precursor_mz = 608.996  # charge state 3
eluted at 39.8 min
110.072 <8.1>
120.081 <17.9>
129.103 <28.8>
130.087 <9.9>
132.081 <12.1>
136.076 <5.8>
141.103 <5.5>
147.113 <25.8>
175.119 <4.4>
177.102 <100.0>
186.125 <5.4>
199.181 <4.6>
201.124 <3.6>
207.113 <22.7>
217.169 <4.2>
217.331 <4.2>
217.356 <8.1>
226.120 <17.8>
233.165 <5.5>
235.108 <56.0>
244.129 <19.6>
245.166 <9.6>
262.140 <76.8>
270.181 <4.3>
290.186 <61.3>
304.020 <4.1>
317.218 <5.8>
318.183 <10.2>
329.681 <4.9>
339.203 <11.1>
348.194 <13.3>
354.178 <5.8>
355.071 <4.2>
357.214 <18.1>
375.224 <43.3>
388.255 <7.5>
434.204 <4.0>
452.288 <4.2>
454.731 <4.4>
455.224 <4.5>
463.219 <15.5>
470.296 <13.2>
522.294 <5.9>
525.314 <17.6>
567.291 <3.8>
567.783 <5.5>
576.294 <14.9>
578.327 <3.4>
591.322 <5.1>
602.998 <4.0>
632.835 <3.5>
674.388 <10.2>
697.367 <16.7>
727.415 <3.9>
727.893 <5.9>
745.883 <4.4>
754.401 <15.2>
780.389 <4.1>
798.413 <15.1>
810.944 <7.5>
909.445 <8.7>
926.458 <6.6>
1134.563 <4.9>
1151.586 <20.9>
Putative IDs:
1. (cam)-FLDKLPQQTGDHAGIK (prob. 80%)
Precursor neutral mass: 1823.966 Da
Fragment ions: 147.113 y1+, 317.218 y3+, 388.255 y4+, 525.314 y5+, 697.367 y7+, 798.413 y8+, 926.458 y9+, 1151.586 y11+, 576.294 y11++, 632.835 y12++, 754.401 y14++, 810.944 y15++, 318.183 b2+, 674.388 b5+, 129.103 y1-H2O+, 130.087 y1-NH3+, 780.389 y8-H2O+, 909.445 y9-NH3+, 454.731 y9-H2O++, 455.224 y9-NH3++, 1134.563 y11-NH3+, 567.291 y11-H2O++, 567.783 y11-NH3++, 745.883 b13-H2O++, 177.102 a1+, 290.186 a2+, 602.998 prec-H2O+++, 226.120 int. PQ, 244.129 int. DK, 339.203 int. LPQ, 354.178 int. PQQ, 357.214 int. LDK, 470.296 int. LDKL, 110.072 immonium H, 120.081 immonium F

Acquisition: Taxon: Homo sapiens. Digestion protease: trypsin. Tandem mass spectra were obtained on Q Exactive by means of HCD fragmentation.